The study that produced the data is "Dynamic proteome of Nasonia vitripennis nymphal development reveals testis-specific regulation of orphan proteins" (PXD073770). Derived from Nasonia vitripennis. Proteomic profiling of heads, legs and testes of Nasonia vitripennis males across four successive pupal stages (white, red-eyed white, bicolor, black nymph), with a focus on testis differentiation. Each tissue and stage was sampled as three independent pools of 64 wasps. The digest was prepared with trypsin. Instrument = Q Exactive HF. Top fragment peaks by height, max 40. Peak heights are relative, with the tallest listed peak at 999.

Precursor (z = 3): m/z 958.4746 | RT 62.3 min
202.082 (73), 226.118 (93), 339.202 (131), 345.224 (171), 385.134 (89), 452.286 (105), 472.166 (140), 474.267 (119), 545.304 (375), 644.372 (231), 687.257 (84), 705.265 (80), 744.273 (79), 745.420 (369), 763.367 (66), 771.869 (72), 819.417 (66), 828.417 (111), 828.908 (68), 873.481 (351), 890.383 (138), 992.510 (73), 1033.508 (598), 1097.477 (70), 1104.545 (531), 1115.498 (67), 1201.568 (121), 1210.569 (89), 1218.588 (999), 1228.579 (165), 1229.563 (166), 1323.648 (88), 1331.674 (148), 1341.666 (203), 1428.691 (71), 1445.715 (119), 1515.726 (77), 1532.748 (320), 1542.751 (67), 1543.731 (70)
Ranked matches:
* EGTDSSQGKPQLISNINAC(+57.02)QTVAEAVR: 0.99
Modifications: carbamidomethylation on C19 | Error: +1.2 ppm | Share of listed intensity explained: 95% | Cleavages seen: 16 of 26 | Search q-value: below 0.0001 | Source protein: T-complex protein 1 subunit eta (A0A7M6UCQ1) | Residues: 10-36
Peak assignments: internal-SN at 202.08, internal-PQ at 226.12, internal-PQL at 339.20, y_3 at 345.22, b_4-18 at 385.13, internal-PQLI at 452.29, b_5-18 at 472.17, y_4 at 474.27, y_5 at 545.30, y_6 at 644.37, b_7-18 at 687.26, b_7 at 705.27, b_8-18 at 744.27, y_7 at 745.42, b_15-17(2+) at 763.37, b_15(2+) at 771.87, b_16(2+) at 828.42, y_8 at 873.48, b_9 at 890.38, y_18(2+) at 992.51, y_9 at 1033.51, b_11-18 at 1097.48, y_10 at 1104.55, b_11 at 1115.50, y_11-17 at 1201.57, b_12-18 at 1210.57, y_11 at 1218.59, b_12 at 1228.58, b_13-18 at 1323.65, y_12 at 1331.67, b_13 at 1341.67, b_14 at 1428.69, y_13 at 1445.72, y_14-17 at 1515.73, y_14 at 1532.75, b_15 at 1542.75